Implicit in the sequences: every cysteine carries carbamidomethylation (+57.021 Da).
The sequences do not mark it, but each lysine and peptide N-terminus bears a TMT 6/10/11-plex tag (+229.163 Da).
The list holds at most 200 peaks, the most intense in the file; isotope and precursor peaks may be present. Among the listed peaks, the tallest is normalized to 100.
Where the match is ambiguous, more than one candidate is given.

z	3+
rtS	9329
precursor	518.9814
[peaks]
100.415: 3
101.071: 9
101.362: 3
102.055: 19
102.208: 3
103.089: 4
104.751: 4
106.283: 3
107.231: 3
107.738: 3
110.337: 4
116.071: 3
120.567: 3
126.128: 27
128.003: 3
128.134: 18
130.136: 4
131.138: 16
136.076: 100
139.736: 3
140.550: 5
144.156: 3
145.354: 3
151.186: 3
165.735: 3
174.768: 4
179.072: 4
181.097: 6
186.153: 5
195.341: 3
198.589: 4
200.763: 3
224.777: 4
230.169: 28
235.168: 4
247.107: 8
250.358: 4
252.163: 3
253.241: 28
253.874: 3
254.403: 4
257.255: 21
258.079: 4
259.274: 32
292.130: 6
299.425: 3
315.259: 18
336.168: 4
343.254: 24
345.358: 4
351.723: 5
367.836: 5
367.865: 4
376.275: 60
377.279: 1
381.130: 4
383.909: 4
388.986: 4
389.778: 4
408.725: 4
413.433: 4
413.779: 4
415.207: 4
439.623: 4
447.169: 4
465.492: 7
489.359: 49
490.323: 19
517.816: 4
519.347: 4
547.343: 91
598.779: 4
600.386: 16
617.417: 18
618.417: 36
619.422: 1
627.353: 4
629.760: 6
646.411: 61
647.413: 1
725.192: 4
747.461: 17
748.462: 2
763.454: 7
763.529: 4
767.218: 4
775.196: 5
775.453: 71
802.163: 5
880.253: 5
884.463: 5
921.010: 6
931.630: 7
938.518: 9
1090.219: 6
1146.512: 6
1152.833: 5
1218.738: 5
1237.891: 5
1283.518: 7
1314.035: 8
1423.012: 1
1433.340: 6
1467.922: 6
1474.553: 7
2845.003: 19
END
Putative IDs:
* IFGVEYQIK, probability 99%
Monoisotopic mass: 1553.9223 Da; Matched intensity: 63%; Bond coverage: 8 of 8; Residues the ladder does not order: none
Ion assignments:
ion	m/z
imm Q	101.071
imm E	102.055
reporter	126.128
reporter	128.134
reporter	130.136
reporter	131.138
imm Y	136.076
cleaved tag	230.169
int(YQ)	292.130
a1	315.259
b1	343.254
y1	376.275
y1 13C	377.279
y2	489.359
b2	490.323
b3	547.343
y3-NH3	600.386
y3	617.417
a4	618.417
a4 13C	619.422
b4	646.411
b4 13C	647.413
a5	747.461
a5 13C	748.462
y4-NH3	763.454
b5	775.453
b6	938.518

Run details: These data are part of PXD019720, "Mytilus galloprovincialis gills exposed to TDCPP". The sample was prepared from Mytilus galloprovincialis. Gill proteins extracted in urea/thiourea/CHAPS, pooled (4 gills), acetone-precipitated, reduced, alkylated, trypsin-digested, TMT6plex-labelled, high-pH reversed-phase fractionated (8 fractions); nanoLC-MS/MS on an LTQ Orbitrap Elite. The sample: run type: fraction series; material: gills; mixed conditions: control, solvent control (acetone) and TDCPP 10 µg/L at 7 and 28 days; extract: high pH reversed-phase peptide fraction; fraction: fraction 7. Protein digestion was performed with trypsin. Instrument: LTQ Orbitrap Elite.